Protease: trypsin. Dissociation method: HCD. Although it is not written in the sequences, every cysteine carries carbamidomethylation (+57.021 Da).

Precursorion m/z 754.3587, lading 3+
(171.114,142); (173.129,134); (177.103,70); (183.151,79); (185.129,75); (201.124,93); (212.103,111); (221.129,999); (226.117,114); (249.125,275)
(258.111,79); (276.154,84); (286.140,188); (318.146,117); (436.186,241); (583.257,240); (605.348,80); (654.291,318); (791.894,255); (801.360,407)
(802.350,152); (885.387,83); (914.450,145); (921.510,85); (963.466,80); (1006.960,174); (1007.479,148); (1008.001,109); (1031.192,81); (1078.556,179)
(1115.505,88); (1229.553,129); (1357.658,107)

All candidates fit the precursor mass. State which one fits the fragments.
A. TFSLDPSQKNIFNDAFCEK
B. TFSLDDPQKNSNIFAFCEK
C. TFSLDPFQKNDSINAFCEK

B fits best. b and y ions matched: 7 for A, 13 for B and 7 for C.

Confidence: very strong, 99%
Fragment annotation: y2 (276.154); y3 (436.186); y4 (583.257); y5 (654.291); y6 (801.360); y7 (914.450); y9 (1115.505); y10 (1229.553); y11 (1357.658); y13++ (791.894); y16++ (963.466); y17++ (1006.960); b2 (249.125); b3-H2O (318.146); a2 (221.129); int(SL-CO) (173.129); int(SL) (201.124); int(PQ) (226.117)